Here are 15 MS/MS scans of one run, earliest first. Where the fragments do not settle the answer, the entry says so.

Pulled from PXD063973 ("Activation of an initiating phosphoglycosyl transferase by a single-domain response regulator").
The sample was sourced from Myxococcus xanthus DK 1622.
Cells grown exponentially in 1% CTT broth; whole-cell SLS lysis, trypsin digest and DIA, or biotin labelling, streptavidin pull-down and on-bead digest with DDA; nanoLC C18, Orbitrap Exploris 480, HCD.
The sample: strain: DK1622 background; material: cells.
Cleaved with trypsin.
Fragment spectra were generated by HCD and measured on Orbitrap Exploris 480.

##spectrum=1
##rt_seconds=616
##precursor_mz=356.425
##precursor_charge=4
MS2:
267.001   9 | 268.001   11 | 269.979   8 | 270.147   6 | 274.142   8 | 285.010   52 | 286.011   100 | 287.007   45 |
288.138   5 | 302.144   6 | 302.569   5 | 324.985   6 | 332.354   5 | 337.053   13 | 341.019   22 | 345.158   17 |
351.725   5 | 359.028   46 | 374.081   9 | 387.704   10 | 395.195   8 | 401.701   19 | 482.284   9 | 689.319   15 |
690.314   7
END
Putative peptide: SHHNVGGLPETM[+15.9949]K
Chance of being right: 90%
Organism: Myxococcus xanthus; Residues the ladder does not order: S1-V5, P9-E10, T11-K13
Matched peaks: 395.20 is y3, 288.14 is b5²⁺, 689.32 is b7, 345.16 is b7²⁺, 401.70 is b8²⁺, 302.14 is y5-H2O²⁺

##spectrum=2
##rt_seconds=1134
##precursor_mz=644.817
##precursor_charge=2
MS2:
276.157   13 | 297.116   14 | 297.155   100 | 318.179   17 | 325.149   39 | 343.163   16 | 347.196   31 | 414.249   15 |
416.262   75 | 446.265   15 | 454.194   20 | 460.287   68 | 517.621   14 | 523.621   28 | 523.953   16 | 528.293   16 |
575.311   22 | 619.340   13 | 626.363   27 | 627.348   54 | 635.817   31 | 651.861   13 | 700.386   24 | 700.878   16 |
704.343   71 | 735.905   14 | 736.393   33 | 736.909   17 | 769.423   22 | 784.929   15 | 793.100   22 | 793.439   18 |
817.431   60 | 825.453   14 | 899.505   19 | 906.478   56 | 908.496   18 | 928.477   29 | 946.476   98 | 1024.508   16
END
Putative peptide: EGGVEIEEVAEK
Chance of being right: 99%
Organism: Myxococcus xanthus; Residues the ladder does not order: E1-V4, E11-K12
Matched peaks: 276.16 is y2, 347.20 is y3, 446.27 is y4, 575.31 is y5, 704.34 is y6, 817.43 is y7, 946.48 is y8, 343.16 is b4, 928.48 is y8-H2O, 325.15 is b4-H2O, 454.19 is b5-H2O, 635.82 is precursor-H2O²⁺

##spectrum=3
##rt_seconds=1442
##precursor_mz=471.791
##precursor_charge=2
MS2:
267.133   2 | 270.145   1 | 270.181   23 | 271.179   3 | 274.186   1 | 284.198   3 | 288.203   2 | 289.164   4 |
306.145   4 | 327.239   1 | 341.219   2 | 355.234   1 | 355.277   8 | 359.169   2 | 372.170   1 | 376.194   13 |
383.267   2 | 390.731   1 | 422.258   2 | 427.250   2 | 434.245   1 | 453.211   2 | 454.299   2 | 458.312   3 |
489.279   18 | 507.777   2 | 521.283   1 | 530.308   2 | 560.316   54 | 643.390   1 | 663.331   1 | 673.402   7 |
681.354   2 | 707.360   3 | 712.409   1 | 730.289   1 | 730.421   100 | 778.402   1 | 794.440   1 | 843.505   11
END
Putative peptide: VLGIALSGGR
Chance of being right: 99%
Organism: Myxococcus xanthus; Residues the ladder does not order: G8-R10
Matched peaks: 289.16 is y3, 376.19 is y4, 489.28 is y5, 560.32 is y6, 673.40 is y7, 730.42 is y8, 843.51 is y9, 422.26 is y9²⁺, 270.18 is b3, 383.27 is b4, 454.30 is b5, 359.17 is y4-NH3, 712.41 is y8-H2O, 284.20 is int(LGI), 355.23 is int(LGIA)

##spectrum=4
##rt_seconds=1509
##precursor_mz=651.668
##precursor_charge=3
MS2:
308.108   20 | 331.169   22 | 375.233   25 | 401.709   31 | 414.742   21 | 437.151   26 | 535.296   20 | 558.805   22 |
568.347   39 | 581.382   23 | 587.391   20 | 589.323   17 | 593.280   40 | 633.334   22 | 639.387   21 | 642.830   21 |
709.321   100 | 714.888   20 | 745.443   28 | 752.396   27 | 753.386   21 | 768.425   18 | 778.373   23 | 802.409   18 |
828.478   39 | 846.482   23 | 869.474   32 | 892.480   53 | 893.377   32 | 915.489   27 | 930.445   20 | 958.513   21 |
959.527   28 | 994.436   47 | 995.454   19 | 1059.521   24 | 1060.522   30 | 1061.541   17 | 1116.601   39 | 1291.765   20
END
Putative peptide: VHIQGPLTLTDANPM[+15.9949]AMK
Chance of being right: 45%
Lower-ranked matches: VHIQGPLTLTDANPMAM[+15.9949]K (confidence 45%)
Organism: Myxococcus xanthus
Matched peaks for the leading candidate: 593.28 is y5, 778.37 is y7, 893.38 is y8, 994.44 is y9, 802.41 is y15²⁺, 535.30 is b5, 745.44 is b7, 846.48 is b8, 828.48 is b8-H2O, 414.74 is b8-H2O²⁺

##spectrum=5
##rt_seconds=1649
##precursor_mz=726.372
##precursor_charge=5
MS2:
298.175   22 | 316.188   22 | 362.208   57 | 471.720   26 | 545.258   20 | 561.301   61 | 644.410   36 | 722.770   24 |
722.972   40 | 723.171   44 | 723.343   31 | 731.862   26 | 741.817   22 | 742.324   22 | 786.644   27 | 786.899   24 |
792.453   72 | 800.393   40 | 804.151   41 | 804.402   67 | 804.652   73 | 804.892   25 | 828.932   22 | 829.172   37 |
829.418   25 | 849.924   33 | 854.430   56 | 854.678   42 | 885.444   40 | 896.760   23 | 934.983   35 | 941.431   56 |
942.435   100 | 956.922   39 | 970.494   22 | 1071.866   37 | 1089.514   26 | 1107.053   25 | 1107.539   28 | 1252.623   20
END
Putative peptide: TLTVATTRPETMLGDTAVAVHPEDERYQDLIGK
Chance of being right: 90%
Organism: Myxococcus xanthus; Residues the ladder does not order: T1-T3, A5-L13, G14-T16, P22-D24, E25-K33
Matched peaks: 561.30 is y9²⁺, 731.86 is y12²⁺, 800.39 is y13²⁺, 849.92 is y14²⁺, 885.44 is y15²⁺, 934.98 is y16²⁺, 970.49 is y17²⁺, 1107.05 is y20²⁺, 1071.87 is y29³⁺, 316.19 is b3, 723.34 is y12-NH3²⁺, 298.18 is b3-H2O, 722.77 is precursor-H2O⁵⁺, 722.97 is precursor-NH3⁵⁺, 723.17 is precursor-NH3⁵⁺ M+1

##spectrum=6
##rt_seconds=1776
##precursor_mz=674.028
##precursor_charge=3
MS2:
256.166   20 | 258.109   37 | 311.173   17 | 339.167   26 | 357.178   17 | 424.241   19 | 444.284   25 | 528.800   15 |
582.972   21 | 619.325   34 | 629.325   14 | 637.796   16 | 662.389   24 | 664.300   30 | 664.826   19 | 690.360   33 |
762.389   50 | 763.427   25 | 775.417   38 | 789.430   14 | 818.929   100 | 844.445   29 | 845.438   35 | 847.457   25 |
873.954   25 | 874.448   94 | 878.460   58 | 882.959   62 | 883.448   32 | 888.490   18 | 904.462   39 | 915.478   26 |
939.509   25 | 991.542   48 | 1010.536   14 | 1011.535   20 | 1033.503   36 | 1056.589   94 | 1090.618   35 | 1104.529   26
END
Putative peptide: AAIQLNDTHPAIGVAELMR
Chance of being right: 90%
Organism: Myxococcus xanthus; Residues the ladder does not order: N6-H9, P10-A11, G13-V14, A15-R19
Matched peaks: 619.33 is y5, 775.42 is y7, 888.49 is y8, 1056.59 is y10, 528.80 is y10²⁺, 762.39 is y14²⁺, 818.93 is y15²⁺, 882.96 is y16²⁺, 939.51 is y17²⁺, 256.17 is b3, 873.95 is y16-H2O²⁺, 874.45 is y16-NH3²⁺, 1010.54 is precursor²⁺
Another precursor seems to contribute: EQVIDTPFGTLK (2+), giving 258.11 is b2, 357.18 is b3, 662.39 is y6, 878.46 is y8, 991.54 is y9, 1090.62 is y10

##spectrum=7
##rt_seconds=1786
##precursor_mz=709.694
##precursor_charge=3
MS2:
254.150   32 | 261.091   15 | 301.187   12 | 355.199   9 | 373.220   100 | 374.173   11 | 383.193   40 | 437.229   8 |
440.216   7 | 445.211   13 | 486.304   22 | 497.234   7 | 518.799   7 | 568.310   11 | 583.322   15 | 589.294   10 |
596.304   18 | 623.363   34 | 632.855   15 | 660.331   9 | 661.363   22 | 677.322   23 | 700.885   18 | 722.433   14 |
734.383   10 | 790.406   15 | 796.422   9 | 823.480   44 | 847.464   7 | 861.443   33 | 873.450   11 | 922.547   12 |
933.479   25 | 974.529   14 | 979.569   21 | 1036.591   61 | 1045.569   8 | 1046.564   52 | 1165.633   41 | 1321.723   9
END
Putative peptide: SGLAEITIPENEPGSSIMPGK
Chance of being right: 60%
Matched peaks: 301.19 is y3, 873.45 is y9, 437.23 is y9²⁺, 440.22 is b5-H2O
Another precursor seems to contribute: MELAIALGDATTGR (2+), giving 261.09 is b2, 374.17 is b3, 445.21 is b4, 677.32 is y7, 790.41 is y8, 861.44 is y9, 974.53 is y10, 1045.57 is y11

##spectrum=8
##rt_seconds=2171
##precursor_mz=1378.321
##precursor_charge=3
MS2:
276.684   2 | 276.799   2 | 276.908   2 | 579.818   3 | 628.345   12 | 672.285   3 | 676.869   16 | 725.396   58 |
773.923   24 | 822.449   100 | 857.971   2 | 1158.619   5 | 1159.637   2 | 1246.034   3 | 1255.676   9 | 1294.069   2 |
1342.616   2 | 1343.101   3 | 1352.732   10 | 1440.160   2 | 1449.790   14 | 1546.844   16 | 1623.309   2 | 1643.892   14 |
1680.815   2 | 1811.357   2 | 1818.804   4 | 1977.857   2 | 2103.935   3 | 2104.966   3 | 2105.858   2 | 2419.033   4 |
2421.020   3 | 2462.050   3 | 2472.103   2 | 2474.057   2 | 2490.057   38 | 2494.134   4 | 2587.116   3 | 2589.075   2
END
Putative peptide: GLDDIEMDDVDMDRVVGLDGEEAPPPPPPPAQGITAFTR
Chance of being right: 60%
Matched peaks: 1158.62 is y11, 579.82 is y11²⁺, 1255.68 is y12, 628.35 is y12²⁺, 1352.73 is y13, 676.87 is y13²⁺, 1449.79 is y14, 725.40 is y14²⁺, 1546.84 is y15, 773.92 is y15²⁺, 1643.89 is y16, 822.45 is y16²⁺, 857.97 is y17²⁺, 1818.80 is b16, 2103.94 is b19, 2419.03 is b22, 2490.06 is b23, 2587.12 is b24, 1294.07 is b24²⁺, 1811.36 is b35-H2O²⁺

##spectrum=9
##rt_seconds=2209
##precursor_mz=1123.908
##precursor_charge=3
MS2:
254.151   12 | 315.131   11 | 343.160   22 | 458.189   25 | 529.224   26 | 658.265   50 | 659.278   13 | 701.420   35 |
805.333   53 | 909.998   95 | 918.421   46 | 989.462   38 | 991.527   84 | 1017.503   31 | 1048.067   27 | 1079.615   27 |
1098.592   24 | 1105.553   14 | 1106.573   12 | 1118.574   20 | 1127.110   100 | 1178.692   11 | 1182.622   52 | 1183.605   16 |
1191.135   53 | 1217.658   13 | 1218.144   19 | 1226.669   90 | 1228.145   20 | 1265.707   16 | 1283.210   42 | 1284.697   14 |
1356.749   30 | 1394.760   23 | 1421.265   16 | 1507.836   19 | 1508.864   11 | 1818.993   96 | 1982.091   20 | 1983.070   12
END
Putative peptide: DVQDAEFLAQGTLYPDVIESVSYKGPSVTIK
Chance of being right: 99%
Organism: Myxococcus xanthus; Residues the ladder does not order: D1-Q3, P15-V17, S22-K24, G25-K31
Matched peaks: 701.42 is y7, 1079.62 is y10, 1178.69 is y11, 1265.71 is y12, 1394.76 is y13, 1507.84 is y14, 1818.99 is y17, 910.00 is y17²⁺, 991.53 is y18²⁺, 1048.07 is y19²⁺, 1098.59 is y20²⁺, 1127.11 is y21²⁺, 1191.14 is y22²⁺, 1226.67 is y23²⁺, 1283.21 is y24²⁺, 1356.75 is y25²⁺, 1421.27 is y26²⁺, 343.16 is b3, 458.19 is b4, 529.22 is b5, 658.27 is b6, 805.33 is b7, 918.42 is b8, 989.46 is b9, 1118.57 is y21-NH3²⁺, 1182.62 is y22-NH3²⁺, 1217.66 is y23-H2O²⁺, 1218.14 is y23-NH3²⁺, 315.13 is int(QDA)

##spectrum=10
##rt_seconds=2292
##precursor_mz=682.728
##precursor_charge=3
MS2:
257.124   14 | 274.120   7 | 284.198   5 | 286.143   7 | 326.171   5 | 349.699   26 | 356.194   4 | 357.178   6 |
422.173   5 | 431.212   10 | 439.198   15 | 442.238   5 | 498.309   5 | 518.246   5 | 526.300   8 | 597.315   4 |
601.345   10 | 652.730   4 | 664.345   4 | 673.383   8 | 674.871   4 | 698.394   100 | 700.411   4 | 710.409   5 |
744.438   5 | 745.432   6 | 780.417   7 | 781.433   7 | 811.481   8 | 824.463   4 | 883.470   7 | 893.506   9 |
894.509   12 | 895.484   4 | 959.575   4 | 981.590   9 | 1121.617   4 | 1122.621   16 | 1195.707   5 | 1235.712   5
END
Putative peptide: GAQVGLPEVTLGLLPGGGGVVR
Chance of being right: 90%
Residues the ladder does not order: G1-A2, G5-L6, P7-V9, T10-L11, G16-R22
Matched peaks: 601.35 is y7, 698.39 is y8, 349.70 is y8²⁺, 811.48 is y9, 981.59 is y11, 1195.71 is y13, 959.58 is y20²⁺, 257.12 is b3, 356.19 is b4, 526.30 is b6, 1122.62 is b12, 1235.71 is b13, 284.20 is int(LGL), 326.17 is int(PEV)

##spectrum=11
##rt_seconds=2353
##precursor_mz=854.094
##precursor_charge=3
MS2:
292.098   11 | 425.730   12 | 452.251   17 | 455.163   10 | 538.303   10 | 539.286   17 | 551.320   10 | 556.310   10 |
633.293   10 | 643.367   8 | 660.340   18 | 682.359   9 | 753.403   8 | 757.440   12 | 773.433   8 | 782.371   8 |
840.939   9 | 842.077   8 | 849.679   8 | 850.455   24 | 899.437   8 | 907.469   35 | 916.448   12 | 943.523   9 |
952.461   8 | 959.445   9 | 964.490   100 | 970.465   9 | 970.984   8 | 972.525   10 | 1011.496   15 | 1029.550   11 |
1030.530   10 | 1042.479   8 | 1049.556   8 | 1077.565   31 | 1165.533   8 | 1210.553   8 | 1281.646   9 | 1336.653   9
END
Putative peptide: LGANSLLSC[+57.0215]IYSGM[+15.9949]IGGPAMVSFAK
Chance of being right: 99%
Organism: Myxococcus xanthus; Residues the ladder does not order: L1-L6, L7-C9, Y11-S12, S22-K25
Matched peaks: 452.25 is y4, 551.32 is y5, 682.36 is y6, 753.40 is y7, 850.46 is y8, 425.73 is y8²⁺, 907.47 is y9, 964.49 is y10, 1077.57 is y11, 539.29 is y11²⁺, 1281.65 is y13, 556.31 is b6, 916.45 is b9, 1029.55 is b10, 1336.65 is b13, 538.30 is b6-H2O, 899.44 is b9-NH3, 292.10 is int(SGM[+15.9949]), 455.16 is int(YSGM[+15.9949])

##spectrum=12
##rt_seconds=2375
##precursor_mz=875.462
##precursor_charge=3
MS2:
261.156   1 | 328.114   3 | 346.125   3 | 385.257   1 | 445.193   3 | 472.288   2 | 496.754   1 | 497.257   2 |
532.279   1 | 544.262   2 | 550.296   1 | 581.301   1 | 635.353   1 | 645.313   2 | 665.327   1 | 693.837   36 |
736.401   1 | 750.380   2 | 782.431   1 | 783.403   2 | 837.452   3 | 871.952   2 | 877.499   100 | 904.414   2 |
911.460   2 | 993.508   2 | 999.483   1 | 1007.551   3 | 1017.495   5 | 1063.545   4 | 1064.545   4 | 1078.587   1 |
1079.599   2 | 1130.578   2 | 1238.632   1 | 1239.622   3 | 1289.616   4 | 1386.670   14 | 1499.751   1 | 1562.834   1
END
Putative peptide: IPENLDPAAAAPLLC[+57.0215]AGITTYSPLR
Chance of being right: 90%
Organism: Myxococcus xanthus; Residues the ladder does not order: I1-A11, P12-L14, G17-I18, P23-R25
Matched peaks: 385.26 is y3, 472.29 is y4, 635.35 is y5, 736.40 is y6, 837.45 is y7, 1007.55 is y9, 1078.59 is y10, 1238.63 is y11, 1063.55 is b11, 550.30 is b5-NH3, 665.33 is b6-NH3, 1064.55 is b11 M+1, 1079.60 is y10 M+1

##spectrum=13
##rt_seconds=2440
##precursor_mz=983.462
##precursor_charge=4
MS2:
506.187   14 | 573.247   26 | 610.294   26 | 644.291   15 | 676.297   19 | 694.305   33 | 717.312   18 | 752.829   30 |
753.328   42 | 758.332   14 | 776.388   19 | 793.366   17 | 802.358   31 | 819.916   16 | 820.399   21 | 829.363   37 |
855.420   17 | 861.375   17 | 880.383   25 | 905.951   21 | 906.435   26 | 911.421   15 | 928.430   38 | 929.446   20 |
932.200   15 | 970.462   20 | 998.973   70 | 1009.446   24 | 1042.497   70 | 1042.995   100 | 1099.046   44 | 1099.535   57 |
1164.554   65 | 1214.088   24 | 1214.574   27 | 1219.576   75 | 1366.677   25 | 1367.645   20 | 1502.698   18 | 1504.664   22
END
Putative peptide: AEASDVANAVFDGADAVMLSGETASGKFPIESVQMMER
Chance of being right: 99%
Organism: Myxococcus xanthus; Residues the ladder does not order: A1-V6, F11-A16, G26-F28, P29-I30, E31-S32, Q34-R38
Matched peaks: 694.31 is y5, 793.37 is y6, 1009.45 is y8, 1219.58 is y10, 610.29 is y10²⁺, 776.39 is y13²⁺, 819.92 is y14²⁺, 855.42 is y15²⁺, 905.95 is y16²⁺, 970.46 is y17²⁺, 998.97 is y18²⁺, 1042.50 is y19²⁺, 1099.05 is y20²⁺, 1164.55 is y21²⁺, 1214.09 is y22²⁺, 573.25 is b6, 644.29 is b7, 758.33 is b8, 829.36 is b9, 928.43 is b10, 1504.66 is b16, 676.30 is y5-H2O, 911.42 is b10-NH3, 1043.00 is y19²⁺ M+1

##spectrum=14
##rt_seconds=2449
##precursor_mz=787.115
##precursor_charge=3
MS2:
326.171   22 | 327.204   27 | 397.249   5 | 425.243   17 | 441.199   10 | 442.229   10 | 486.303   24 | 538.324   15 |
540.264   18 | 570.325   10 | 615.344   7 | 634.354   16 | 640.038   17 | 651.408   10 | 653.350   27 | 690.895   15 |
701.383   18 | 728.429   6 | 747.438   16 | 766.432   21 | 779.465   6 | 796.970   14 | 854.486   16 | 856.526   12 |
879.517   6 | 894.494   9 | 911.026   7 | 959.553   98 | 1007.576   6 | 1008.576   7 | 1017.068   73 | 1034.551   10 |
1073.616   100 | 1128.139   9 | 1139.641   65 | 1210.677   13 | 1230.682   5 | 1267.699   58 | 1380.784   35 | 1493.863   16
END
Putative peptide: NVIDPLDVILGAPADKLEPTLR
Chance of being right: 99%
Organism: Myxococcus xanthus; Residues the ladder does not order: N1-V2, P13-D15, P19-R22
Matched peaks: 486.30 is y4, 615.34 is y5, 728.43 is y6, 856.53 is y7, 1139.64 is y10, 570.33 is y10²⁺, 1210.68 is y11, 1267.70 is y12, 634.35 is y12²⁺, 1380.78 is y13, 690.90 is y13²⁺, 1493.86 is y14, 747.44 is y14²⁺, 796.97 is y15²⁺, 854.49 is y16²⁺, 911.03 is y17²⁺, 959.55 is y18²⁺, 1017.07 is y19²⁺, 1073.62 is y20²⁺, 327.20 is b3, 442.23 is b4, 326.17 is int(IDP), 425.24 is int(VIDP), 441.20 is int(DPLD), 538.32 is int(PLDVI), 651.41 is int(PLDVIL)

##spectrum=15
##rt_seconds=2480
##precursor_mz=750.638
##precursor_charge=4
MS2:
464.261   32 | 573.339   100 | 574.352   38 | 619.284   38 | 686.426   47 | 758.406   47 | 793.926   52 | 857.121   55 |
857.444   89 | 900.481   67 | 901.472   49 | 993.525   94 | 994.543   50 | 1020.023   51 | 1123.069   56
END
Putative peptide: AAGMTPIIC[+57.0215]VGETLAEREANQTLAVVER
Chance of being right: 60%
Matched peaks: 573.34 is y5, 686.43 is y6, 900.48 is y16²⁺, 993.53 is y18²⁺, 1123.07 is y20²⁺